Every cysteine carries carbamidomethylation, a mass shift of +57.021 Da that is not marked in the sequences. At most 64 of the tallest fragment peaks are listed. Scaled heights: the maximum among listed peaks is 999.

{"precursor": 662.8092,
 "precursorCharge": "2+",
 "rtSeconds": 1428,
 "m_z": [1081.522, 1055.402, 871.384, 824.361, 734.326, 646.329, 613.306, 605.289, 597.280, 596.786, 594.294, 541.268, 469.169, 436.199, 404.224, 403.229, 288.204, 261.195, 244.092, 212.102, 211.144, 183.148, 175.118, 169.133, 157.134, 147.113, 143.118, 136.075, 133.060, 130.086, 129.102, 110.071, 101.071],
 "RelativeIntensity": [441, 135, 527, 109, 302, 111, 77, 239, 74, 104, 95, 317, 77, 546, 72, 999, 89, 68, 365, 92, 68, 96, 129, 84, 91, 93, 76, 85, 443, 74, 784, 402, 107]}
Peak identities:
403.229,y3
605.289,y5
734.326,y6
871.384,y7
436.199,y7²⁺
1081.522,y9
541.268,y9²⁺
244.092,b2
596.786,y10-NH3²⁺
183.148,internal PI-CO
211.144,internal PI
469.169,internal HESD
101.071,immonium Q
110.071,immonium H
Proposed sequence: DQPIHESDLRD - 0.99
Modified residues: none | Molecular formula: C54H85N17O22 | Mass error: -1.3 ppm | Share of listed intensity explained: 62% | Bonds covered: 5 of 10 | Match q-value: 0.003

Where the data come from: The protease used was trypsin. Tandem mass spectra were obtained on Q Exactive by means of HCD fragmentation.